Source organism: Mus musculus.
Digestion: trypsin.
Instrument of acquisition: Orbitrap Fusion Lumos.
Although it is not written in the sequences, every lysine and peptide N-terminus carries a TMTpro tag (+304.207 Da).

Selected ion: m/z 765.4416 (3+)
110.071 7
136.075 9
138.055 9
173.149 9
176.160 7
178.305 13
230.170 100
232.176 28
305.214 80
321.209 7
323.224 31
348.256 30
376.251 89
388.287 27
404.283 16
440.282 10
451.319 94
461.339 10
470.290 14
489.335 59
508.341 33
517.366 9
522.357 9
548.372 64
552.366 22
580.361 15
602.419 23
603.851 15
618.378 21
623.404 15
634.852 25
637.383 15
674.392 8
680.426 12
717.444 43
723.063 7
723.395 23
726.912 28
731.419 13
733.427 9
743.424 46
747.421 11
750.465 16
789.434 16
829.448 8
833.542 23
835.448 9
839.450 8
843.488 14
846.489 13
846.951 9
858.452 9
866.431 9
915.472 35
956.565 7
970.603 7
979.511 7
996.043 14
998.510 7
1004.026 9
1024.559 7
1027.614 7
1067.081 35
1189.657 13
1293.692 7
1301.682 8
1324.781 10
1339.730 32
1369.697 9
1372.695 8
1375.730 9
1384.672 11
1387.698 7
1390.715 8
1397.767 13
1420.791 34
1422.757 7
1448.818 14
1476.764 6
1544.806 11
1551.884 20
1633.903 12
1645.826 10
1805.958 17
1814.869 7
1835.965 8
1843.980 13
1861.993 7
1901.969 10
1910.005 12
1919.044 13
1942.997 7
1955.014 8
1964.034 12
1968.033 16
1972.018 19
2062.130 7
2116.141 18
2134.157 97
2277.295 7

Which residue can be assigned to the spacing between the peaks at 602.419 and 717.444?
A residue mass of 115.027, that of aspartate (D), matches the observed gap of 115.025.

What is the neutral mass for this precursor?
Mass (neutral) 2293.303 Da, computed as (m/z − 1.00728) × 3.

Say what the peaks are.
451.319 y1 +K, 580.361 y2 +E, 743.424 y3 +Y, 858.452 y4 +D, 915.472 y5 +G, 674.392 y6(2+) +K, 1448.818 y7 +T, 789.434 y8(2+) +E, 846.951 y9(2+) +D, 1805.958 y10 +L, 1919.044 y11 +I, 376.251 b1 +A, 489.335 b2 +I, 602.419 b3 +L, 717.444 b4 +D, 846.489 b5 +E, 1551.884 b9, 1843.980 b11 +YE, 348.256 a1, 461.339 a2, 136.075 imm. Y, 305.214 intact tag

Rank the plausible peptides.
AILDETKGDYEK (confident)